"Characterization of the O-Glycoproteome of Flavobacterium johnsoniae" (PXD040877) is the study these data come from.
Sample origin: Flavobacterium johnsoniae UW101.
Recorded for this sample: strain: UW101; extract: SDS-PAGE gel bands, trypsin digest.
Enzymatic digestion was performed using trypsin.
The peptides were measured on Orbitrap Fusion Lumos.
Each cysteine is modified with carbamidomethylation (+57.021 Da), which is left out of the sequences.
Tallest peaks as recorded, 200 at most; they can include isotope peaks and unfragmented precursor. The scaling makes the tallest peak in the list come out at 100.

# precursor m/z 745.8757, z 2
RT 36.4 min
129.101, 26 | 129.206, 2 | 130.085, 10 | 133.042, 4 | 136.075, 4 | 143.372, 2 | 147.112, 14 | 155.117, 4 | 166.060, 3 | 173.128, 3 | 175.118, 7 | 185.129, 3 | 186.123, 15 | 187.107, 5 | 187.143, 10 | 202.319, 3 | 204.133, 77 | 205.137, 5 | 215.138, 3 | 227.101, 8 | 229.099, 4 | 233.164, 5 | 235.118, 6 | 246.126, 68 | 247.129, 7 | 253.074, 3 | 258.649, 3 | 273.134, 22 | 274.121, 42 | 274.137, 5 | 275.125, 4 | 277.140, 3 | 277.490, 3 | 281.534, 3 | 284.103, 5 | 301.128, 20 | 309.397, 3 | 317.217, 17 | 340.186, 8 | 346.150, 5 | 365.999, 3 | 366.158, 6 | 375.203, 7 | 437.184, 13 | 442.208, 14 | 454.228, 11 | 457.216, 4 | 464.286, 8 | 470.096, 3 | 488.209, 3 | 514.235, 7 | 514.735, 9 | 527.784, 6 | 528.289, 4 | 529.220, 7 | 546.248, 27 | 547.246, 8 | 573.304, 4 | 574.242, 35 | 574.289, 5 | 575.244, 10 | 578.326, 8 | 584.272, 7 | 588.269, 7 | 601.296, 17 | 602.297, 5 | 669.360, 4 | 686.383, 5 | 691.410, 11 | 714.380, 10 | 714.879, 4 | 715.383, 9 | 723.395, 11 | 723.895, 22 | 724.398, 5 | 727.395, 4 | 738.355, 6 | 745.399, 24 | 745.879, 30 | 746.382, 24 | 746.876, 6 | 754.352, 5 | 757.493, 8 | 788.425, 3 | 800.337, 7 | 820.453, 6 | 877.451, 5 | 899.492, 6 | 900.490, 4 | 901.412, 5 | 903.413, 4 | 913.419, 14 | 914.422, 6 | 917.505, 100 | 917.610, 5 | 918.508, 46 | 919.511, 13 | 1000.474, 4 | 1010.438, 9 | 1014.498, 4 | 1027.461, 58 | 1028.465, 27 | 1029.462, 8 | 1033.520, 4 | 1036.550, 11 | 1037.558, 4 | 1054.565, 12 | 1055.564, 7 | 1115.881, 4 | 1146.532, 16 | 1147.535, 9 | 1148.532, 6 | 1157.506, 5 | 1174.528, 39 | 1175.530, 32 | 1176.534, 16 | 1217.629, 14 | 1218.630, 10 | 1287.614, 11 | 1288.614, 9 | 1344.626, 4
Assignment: CIYHPELNFIGK
How sure: 0.99
Could also be: none in contention
Molecular formula: C69H103N17O18S; Monoisotopic mass: 1489.7388 Da; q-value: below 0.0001; Measured neutral mass: 1489.737 Da; Residues the ladder does not order: C1-I2
Labelled peaks: 129.101 y1-18, 130.085 y1-17, 133.042 a1, 136.075 immonium Y, 147.112 y1, 186.123 y2-18, 187.107 y2-17, 204.133 y2, 205.137 y2 M+1, 227.101 internal-PE, 235.118 internal-HP, 246.126 a2, 247.129 a2 M+1, 273.134 internal-YH-28, 274.121 b2, 274.137 internal-YH-28 M+1, 275.125 b2 M+1, 301.128 internal-YH, 317.217 y3, 340.186 internal-PEL, 375.203 internal-LNF, 437.184 b3, 454.228 internal-PELN, 457.216 b7^2, 464.286 y4, 514.235 b8^2, 514.735 b8^2 M+1, 527.784 y9^2, 528.289 y9^2 M+1, 546.248 a4, 547.246 a4 M+1, 574.242 b4, 575.244 b4 M+1, 578.326 y5, 601.296 internal-PELNF, 602.297 internal-PELNF M+1, 691.410 y6, 714.380 internal-PELNFI, 715.383 internal-PELNFI M+1, 745.879 p^2, 746.382 p^2 M+1, 800.337 b6, 820.453 y7, 899.492 y8-18, 900.490 y8-18 M+1, 913.419 b7, 914.422 b7 M+1, 917.505 y8, 918.508 y8 M+1, 919.511 y8 M+2, 1010.438 b8-17, 1027.461 b8, 1028.465 b8 M+1, 1029.462 b8 M+2, 1036.550 y9-18, 1037.558 y9-18 M+1, 1054.565 y9, 1055.564 y9 M+1, 1146.532 a9, 1147.535 a9 M+1, 1148.532 a9 M+2, 1157.506 b9-17, 1174.528 b9, 1175.530 b9 M+1, 1176.534 b9 M+2, 1217.629 y10, 1218.630 y10 M+1, 1287.614 b10, 1288.614 b10 M+1, 1344.626 b11